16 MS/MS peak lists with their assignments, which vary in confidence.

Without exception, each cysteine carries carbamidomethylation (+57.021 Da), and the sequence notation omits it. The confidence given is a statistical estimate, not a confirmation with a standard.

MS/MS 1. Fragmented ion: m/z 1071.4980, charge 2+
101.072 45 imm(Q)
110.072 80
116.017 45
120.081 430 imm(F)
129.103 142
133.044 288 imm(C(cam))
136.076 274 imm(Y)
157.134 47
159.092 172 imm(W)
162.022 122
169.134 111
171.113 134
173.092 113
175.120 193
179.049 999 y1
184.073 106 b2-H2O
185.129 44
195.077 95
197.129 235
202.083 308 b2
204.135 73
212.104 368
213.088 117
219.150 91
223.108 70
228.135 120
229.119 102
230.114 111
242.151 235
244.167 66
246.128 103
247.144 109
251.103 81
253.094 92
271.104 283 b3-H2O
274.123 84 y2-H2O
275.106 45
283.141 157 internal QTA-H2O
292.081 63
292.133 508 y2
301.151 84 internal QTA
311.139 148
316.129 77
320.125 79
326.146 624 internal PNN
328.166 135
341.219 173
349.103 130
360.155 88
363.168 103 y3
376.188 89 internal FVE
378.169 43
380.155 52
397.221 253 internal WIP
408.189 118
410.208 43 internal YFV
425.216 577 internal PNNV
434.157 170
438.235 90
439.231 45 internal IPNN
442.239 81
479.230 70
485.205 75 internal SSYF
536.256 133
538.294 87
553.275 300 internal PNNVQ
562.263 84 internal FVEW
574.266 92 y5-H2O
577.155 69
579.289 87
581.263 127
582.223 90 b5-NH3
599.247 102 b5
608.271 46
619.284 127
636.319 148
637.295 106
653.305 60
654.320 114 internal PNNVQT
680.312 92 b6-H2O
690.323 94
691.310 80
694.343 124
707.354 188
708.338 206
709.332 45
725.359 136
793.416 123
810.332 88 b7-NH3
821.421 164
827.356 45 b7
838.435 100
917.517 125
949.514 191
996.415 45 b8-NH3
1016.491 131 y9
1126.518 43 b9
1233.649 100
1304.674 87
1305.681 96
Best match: NSSYFVEWIPNNVQTALC (confidence 90%)
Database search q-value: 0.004

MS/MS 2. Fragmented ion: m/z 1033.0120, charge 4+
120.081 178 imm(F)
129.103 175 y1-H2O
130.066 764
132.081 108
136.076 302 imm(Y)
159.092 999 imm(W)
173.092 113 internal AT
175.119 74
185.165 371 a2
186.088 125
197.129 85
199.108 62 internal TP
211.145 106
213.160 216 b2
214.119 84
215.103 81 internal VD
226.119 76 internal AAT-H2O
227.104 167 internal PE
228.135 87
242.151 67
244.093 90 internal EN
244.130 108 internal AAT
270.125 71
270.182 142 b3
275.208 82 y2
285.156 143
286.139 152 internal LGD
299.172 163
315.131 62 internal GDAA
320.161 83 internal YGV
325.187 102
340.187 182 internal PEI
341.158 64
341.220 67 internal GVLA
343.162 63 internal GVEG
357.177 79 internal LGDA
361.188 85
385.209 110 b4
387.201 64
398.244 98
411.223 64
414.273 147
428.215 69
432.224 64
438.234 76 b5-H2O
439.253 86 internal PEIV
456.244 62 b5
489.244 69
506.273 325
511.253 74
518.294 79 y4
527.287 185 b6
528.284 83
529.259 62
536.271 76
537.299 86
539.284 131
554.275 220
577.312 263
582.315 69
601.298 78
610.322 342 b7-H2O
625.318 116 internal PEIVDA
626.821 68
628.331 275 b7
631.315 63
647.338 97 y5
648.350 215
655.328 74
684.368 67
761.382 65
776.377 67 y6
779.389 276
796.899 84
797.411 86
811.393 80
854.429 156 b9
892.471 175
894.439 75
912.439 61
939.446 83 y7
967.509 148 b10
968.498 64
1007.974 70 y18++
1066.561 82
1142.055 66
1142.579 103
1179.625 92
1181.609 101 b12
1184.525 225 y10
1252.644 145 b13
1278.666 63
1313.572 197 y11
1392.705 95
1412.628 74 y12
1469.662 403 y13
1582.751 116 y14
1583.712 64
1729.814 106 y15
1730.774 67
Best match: VLGDAATPEIVDAWTAAYGVLAN(deam)VFIGVEGGMYEENEKK as its M+1 isotope (confidence 70%) / VLGDAATPEIVDAWTAAYGVLANVFIGVEGGMYEENEKK as its M+2 isotope (confidence 20%)
The 1 Da shift has two readings: isotope or deamidation.

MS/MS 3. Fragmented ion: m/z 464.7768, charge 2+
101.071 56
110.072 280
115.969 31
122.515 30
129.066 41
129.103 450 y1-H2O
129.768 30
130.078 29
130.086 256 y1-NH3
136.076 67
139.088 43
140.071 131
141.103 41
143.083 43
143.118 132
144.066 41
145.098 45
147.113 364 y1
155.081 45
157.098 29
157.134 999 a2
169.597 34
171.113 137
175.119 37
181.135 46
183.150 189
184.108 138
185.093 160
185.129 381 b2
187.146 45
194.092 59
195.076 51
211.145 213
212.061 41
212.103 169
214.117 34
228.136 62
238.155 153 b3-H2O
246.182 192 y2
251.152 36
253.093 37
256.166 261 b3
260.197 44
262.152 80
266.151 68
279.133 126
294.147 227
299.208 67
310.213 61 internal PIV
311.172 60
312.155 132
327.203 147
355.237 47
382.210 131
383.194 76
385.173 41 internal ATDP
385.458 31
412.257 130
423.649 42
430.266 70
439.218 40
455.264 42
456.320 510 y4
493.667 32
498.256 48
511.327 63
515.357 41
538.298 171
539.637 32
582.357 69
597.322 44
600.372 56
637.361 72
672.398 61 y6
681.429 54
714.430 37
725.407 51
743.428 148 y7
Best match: ALATDPIVK as its M+1 isotope (confidence 95%)
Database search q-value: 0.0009

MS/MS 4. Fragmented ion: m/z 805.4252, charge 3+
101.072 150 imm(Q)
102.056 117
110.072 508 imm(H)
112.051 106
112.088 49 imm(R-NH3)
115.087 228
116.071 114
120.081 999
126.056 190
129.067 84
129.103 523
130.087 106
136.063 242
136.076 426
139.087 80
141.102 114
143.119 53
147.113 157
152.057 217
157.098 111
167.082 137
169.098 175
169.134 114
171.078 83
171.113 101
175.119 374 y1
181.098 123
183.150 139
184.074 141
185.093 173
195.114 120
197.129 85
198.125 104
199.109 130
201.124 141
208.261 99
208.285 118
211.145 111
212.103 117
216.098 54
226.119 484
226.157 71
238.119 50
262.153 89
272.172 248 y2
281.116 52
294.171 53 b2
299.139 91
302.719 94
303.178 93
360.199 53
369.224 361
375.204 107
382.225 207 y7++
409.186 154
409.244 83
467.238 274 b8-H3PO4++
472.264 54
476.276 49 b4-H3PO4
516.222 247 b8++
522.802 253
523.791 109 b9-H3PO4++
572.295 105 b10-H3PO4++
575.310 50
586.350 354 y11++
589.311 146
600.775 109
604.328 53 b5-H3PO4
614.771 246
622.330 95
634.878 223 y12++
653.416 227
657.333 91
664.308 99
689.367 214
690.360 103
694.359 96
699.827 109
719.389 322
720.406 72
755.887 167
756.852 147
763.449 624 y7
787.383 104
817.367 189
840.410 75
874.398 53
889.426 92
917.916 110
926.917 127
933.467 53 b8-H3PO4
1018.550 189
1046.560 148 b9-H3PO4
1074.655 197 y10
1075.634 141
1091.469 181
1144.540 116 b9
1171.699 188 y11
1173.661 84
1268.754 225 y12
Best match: HRLS(ph)QSQNIPPPTIPPTPVPR as its M+2 isotope (confidence 55%) / HRLSQS(ph)QNIPPPTIPPTPVPR as its M+2 isotope (confidence 35%)
The peaks do not settle the modification site.

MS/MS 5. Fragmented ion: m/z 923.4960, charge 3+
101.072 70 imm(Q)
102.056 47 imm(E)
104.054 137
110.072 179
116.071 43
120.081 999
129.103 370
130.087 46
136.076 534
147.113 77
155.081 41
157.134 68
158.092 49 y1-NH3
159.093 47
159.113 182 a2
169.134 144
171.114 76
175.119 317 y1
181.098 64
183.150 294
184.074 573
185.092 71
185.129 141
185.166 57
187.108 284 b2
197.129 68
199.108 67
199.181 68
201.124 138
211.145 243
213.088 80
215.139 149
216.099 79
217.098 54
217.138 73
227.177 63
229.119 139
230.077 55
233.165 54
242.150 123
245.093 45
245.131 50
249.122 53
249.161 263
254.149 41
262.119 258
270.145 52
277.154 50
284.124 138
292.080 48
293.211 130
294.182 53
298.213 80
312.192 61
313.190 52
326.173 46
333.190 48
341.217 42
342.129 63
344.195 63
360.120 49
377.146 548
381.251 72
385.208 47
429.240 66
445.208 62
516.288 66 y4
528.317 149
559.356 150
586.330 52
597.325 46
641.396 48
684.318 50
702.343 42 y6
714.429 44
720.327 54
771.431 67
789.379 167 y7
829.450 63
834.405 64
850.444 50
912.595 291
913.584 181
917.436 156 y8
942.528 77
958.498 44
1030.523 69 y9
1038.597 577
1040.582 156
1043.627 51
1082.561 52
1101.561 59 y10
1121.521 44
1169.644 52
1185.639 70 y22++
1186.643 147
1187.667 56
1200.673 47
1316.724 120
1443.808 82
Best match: SVLPADVTAELSQLLQALQSADNNIR as its M+2 isotope (confidence 85%)
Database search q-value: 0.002

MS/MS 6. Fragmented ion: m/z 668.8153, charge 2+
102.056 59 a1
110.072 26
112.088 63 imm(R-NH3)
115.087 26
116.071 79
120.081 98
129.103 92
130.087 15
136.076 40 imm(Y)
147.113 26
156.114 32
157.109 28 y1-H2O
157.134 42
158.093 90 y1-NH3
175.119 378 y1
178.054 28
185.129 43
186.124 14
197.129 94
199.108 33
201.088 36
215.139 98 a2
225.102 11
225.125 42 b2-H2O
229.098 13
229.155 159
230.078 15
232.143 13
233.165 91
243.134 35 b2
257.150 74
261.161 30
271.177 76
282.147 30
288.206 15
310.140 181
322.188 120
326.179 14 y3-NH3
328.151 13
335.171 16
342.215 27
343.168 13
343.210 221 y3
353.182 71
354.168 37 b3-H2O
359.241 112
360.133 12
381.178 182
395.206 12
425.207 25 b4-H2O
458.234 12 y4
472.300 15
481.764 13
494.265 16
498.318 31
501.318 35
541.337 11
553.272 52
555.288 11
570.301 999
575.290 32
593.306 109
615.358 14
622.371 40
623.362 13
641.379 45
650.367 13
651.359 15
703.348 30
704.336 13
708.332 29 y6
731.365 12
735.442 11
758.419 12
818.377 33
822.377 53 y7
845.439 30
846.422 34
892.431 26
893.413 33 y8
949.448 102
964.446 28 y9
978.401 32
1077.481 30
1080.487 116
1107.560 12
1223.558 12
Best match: ELEAANSYDPAR as its M+1 isotope (confidence 99%)
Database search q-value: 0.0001

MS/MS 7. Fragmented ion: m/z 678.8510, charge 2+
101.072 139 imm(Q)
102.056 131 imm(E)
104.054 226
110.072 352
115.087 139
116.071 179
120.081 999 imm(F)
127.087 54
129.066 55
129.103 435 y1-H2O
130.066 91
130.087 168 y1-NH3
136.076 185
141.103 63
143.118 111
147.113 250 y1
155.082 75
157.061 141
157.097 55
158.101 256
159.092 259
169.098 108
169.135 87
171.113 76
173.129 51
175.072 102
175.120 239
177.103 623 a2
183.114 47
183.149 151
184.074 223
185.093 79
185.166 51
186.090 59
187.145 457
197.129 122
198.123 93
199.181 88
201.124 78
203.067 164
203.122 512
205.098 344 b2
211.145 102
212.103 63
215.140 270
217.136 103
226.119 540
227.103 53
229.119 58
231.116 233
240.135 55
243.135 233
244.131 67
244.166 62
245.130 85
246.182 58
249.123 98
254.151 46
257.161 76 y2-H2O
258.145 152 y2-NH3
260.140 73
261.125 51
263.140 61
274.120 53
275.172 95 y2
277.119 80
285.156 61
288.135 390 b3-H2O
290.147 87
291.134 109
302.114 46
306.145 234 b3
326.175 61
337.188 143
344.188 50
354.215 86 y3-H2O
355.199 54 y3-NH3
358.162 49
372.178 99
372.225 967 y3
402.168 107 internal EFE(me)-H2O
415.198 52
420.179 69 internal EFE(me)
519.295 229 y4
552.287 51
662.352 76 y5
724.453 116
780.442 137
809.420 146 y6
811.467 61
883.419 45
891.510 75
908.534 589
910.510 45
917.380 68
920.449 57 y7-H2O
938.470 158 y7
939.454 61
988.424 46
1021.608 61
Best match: GFTLEFE(me)FPQK (confidence 90%)
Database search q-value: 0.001

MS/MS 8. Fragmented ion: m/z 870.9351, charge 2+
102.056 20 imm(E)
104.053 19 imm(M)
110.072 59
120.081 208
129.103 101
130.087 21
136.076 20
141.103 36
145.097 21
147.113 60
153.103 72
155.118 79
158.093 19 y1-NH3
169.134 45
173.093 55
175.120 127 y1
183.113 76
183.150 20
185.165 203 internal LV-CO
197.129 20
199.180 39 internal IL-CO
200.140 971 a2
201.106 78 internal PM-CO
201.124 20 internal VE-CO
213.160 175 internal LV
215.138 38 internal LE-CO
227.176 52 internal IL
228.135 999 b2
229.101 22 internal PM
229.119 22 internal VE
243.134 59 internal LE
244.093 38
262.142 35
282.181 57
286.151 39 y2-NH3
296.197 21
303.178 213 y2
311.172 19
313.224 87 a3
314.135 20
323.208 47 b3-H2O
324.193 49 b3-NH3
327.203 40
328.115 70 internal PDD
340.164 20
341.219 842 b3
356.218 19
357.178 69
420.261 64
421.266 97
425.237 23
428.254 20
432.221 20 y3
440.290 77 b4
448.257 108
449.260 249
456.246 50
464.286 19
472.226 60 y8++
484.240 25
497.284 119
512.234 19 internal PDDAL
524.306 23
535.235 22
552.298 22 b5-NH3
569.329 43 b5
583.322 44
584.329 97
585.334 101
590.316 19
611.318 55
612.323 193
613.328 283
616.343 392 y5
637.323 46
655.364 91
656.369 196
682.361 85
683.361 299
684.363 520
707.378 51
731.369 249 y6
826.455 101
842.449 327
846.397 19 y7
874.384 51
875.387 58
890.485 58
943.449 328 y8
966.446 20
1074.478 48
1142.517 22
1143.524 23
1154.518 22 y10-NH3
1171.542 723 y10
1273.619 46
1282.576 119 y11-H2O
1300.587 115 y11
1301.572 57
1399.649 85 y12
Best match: NILVEPMPDDALEQR as its M+1 isotope (confidence 99%)
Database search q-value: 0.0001

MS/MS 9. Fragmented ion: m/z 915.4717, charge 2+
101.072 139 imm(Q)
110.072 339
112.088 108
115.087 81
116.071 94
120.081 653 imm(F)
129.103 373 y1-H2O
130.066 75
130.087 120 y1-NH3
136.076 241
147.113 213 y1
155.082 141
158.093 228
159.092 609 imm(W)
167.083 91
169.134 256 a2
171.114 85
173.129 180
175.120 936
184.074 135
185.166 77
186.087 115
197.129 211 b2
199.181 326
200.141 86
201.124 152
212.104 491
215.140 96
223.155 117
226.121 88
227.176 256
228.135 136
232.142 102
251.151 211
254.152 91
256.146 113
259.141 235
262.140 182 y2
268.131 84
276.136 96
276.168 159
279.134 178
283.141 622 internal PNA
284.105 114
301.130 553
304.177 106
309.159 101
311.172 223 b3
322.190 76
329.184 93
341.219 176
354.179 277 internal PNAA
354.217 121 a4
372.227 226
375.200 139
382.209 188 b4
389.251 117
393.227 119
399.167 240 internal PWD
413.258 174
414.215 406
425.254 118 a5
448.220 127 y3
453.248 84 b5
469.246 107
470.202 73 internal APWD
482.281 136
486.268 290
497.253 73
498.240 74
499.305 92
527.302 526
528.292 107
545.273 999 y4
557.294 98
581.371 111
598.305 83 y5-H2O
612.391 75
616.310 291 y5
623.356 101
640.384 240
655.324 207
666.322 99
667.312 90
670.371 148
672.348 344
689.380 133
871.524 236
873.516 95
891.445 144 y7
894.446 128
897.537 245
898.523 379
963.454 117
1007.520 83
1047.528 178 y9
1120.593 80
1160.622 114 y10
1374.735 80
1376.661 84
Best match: VPNAASELGVFQAPWDK as its M+1 isotope (confidence 99%)
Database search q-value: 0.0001

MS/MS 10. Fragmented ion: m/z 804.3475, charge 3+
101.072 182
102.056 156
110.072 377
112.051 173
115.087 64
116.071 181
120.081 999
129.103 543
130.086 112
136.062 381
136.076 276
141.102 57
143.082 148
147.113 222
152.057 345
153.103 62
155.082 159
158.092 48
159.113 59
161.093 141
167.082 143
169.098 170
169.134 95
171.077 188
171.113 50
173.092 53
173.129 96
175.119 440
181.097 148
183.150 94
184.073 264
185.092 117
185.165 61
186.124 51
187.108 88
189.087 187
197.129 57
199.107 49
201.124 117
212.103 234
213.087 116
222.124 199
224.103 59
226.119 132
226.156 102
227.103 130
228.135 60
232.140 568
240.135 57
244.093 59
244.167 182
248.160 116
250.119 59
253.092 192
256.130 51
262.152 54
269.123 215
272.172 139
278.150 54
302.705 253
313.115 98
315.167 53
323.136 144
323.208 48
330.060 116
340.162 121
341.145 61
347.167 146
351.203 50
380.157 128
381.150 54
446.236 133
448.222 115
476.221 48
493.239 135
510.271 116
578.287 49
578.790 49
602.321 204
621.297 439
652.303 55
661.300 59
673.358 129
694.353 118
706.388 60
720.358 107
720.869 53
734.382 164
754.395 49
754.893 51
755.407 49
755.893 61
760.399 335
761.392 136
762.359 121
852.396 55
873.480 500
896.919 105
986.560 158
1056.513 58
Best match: unknown

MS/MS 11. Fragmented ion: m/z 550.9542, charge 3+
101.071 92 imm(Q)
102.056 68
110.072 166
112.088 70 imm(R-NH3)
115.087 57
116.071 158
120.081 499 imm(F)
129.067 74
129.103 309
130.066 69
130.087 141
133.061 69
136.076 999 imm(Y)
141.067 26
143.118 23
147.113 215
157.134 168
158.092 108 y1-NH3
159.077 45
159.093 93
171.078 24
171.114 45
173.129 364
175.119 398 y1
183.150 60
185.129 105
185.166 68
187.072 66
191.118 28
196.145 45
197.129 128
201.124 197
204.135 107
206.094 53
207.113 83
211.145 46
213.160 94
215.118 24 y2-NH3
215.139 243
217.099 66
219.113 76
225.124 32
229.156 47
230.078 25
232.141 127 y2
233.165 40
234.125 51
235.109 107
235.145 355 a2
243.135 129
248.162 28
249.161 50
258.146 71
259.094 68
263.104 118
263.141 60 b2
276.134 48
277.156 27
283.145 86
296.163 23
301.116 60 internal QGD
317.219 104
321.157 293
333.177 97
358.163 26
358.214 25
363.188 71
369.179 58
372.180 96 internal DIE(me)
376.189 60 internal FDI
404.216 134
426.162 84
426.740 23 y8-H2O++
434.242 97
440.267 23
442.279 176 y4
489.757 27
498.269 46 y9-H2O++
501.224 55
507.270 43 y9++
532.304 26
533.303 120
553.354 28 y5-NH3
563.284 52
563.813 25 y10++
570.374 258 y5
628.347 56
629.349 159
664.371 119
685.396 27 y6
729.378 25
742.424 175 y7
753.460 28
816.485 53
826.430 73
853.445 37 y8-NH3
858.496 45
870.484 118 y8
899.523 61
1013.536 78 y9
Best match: VYFDIE(me)QGDKPLGR (confidence 90%)
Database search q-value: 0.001

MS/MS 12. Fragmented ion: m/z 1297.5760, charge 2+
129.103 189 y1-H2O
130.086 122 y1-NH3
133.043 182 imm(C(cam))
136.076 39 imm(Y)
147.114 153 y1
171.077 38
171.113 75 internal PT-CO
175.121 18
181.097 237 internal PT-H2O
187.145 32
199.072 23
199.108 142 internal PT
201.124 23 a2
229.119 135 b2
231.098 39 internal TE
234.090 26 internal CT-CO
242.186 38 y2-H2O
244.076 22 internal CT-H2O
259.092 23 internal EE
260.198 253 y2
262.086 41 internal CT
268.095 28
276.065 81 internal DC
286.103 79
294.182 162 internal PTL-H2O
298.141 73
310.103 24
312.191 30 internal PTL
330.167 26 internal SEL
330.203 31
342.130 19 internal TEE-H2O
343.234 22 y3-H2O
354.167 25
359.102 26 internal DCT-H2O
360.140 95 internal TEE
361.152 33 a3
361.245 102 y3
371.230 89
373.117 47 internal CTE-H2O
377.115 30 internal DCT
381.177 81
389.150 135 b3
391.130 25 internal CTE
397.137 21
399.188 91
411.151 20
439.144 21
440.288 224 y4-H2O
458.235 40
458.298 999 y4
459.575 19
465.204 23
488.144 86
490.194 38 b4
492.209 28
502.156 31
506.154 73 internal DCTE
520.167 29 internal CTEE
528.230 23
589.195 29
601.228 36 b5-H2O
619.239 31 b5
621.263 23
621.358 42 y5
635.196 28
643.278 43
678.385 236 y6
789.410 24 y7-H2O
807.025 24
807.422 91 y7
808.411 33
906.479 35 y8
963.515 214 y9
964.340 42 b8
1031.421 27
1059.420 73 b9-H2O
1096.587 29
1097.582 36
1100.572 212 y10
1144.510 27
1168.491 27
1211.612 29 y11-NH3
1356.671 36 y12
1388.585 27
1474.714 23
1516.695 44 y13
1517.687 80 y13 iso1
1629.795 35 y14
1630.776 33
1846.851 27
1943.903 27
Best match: IDCTEESELCQQHGVEGYPTLK as its M+1 isotope (confidence 55%) / IDCTEESELCQ(deam)QHGVEGYPTLK (confidence 20%) / IDCTEESELCQQ(deam)HGVEGYPTLK (confidence 15%)

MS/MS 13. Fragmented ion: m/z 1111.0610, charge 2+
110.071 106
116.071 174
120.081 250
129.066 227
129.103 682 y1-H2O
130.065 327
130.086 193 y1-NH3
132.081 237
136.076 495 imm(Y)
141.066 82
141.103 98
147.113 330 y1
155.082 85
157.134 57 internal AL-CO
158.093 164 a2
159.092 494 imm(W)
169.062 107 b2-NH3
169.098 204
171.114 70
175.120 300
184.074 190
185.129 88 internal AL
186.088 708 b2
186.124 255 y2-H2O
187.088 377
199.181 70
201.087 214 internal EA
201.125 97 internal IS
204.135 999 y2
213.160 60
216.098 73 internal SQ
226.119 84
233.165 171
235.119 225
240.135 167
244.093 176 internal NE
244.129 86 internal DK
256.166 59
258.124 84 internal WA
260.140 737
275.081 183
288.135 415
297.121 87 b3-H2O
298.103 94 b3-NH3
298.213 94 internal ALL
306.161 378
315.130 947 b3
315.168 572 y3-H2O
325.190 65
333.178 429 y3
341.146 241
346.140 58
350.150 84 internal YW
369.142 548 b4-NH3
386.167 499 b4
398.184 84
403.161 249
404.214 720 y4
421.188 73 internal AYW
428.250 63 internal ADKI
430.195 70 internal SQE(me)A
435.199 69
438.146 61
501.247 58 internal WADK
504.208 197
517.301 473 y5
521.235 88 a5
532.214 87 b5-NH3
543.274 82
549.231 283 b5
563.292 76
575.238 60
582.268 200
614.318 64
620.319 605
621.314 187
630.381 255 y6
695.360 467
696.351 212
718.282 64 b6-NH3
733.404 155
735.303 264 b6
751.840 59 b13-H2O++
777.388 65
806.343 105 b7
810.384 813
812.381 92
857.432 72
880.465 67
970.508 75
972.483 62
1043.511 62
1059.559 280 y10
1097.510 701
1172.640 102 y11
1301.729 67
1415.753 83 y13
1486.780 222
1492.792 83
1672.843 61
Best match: ANEAYWADKISQE(me)ALLAEGK (confidence 85%)
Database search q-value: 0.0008

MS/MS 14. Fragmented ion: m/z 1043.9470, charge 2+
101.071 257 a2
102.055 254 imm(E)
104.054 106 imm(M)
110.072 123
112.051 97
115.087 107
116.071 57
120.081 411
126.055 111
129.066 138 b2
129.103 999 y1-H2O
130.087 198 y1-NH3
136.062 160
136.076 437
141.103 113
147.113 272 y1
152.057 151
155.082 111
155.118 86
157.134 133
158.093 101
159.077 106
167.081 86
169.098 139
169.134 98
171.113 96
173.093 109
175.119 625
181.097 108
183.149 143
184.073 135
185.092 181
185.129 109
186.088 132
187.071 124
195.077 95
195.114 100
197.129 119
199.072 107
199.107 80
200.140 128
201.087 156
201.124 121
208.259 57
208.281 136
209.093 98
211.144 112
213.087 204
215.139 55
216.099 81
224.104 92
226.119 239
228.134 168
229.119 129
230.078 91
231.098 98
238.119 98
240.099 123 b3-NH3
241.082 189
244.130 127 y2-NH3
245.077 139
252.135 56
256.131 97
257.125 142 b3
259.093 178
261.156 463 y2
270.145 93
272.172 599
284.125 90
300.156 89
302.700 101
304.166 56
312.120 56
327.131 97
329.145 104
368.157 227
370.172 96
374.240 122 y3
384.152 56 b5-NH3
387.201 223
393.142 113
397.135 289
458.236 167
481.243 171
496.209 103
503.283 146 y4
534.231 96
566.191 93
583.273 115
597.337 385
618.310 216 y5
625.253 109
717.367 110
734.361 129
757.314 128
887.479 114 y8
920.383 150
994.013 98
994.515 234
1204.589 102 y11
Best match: AGQGSGS(ph)EQGMEGLVDEINK as its M+1 isotope (confidence 75%) / AGQGS(ph)GSEQGMEGLVDEINK as its M+1 isotope (confidence 20%)
The peaks do not settle the modification site.

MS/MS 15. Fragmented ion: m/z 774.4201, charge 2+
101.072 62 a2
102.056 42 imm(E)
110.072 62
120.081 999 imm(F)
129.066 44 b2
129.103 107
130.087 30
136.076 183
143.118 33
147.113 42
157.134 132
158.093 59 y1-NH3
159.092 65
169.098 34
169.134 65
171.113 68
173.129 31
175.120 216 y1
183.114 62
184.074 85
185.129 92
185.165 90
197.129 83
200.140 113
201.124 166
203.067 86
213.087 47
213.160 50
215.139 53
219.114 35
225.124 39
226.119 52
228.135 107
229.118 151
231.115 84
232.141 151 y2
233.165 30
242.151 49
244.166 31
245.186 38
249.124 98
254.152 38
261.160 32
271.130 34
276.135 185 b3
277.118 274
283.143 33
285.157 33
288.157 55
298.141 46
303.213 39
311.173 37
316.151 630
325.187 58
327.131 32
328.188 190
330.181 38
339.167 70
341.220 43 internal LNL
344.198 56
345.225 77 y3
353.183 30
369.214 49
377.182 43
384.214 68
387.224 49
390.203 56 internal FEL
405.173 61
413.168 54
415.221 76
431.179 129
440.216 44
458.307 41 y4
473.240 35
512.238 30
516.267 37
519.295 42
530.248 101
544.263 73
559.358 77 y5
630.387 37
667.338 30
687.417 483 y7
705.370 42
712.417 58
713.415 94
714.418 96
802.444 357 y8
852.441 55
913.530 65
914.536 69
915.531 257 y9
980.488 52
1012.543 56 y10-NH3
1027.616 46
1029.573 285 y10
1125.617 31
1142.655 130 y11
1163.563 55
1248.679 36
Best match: GAFELNLDGATLLGR as its M+1 isotope (confidence 99%)
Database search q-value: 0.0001

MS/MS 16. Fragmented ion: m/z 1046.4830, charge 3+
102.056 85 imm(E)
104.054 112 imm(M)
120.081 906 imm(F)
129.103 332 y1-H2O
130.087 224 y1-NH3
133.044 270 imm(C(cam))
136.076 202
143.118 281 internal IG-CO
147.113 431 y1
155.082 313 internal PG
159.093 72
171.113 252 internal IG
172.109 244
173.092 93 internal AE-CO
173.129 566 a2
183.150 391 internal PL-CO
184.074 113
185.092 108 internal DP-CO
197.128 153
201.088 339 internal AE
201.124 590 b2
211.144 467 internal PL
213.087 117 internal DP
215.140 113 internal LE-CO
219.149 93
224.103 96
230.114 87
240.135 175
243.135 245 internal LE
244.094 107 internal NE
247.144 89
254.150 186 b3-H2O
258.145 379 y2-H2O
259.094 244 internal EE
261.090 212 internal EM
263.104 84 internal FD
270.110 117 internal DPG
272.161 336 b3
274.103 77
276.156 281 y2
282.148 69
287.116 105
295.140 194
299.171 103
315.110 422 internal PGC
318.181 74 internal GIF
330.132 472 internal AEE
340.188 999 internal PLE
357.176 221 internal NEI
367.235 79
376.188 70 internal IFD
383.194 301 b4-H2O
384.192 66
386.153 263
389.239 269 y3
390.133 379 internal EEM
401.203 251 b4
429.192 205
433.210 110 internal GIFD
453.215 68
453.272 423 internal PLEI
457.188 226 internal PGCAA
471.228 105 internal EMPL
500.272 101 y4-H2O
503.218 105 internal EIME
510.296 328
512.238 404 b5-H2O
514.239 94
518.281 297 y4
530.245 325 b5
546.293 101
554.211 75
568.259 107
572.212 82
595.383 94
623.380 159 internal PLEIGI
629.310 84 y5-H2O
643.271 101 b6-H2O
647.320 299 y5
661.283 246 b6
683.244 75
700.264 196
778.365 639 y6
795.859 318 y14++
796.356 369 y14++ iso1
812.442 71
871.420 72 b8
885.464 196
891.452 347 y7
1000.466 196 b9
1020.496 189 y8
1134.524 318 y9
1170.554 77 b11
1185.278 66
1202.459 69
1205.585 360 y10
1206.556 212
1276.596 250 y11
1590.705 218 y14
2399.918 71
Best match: SLAEEMPLEIGIFDPGCAANEIMEEIEK as its M+2 isotope (confidence 99%)
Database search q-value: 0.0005

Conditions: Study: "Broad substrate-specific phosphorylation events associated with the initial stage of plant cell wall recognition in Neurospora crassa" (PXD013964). Organism(s): Neurospora crassa. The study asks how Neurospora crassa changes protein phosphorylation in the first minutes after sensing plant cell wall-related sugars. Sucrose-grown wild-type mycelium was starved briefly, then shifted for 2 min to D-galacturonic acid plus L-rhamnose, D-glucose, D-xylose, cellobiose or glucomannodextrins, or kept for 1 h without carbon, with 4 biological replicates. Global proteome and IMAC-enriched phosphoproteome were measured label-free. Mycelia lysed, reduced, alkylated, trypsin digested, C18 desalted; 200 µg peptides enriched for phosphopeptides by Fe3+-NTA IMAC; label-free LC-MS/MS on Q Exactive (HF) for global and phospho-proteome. The proteins had been digested by trypsin.